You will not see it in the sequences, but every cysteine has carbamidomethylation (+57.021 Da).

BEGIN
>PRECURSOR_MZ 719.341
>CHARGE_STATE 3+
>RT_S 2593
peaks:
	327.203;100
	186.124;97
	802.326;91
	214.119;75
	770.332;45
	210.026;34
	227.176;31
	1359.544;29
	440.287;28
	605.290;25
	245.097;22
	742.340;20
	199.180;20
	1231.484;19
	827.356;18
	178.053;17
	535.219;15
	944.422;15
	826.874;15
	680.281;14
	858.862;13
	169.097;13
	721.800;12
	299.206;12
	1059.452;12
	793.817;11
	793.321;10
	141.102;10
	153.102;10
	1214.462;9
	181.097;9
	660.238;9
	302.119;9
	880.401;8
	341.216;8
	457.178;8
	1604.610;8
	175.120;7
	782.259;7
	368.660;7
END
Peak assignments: 327.203 -> b3, 186.124 -> a2, 802.326 -> y15^2, 214.119 -> b2, 770.332 -> y15-CH4SO^2, 227.176 -> int(LL), 1359.544 -> y13, 440.287 -> b4, 605.290 -> y5, 245.097 -> int(PM[+15.9949]), 742.340 -> y6, 199.180 -> int(LL-CO), 1231.484 -> y11, 944.422 -> y8, 826.874 -> y16-CH4SO^2, 680.281 -> y13^2, 858.862 -> y16^2, 299.206 -> a3, 1059.452 -> y9, 793.817 -> y15-NH3^2, 793.321 -> y15-H2O^2, 1214.462 -> y11-NH3
Top hit: NVLLLPM[+15.9949]GAGDDMAHSQNEK (0.99)
PTMs: oxidation on M7
Formula: C89H146N26O32S2
Calculated mass: 2155.0038 Da
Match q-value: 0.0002
Precursor neutral mass: 2155.001 Da
Stretches of unproven order: N1-V2, P6-M7, G8-A9, G10-D11, M13-A14, S16-K20

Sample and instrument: The protease here was trypsin. Instrument and fragmentation method: Q Exactive, HCD.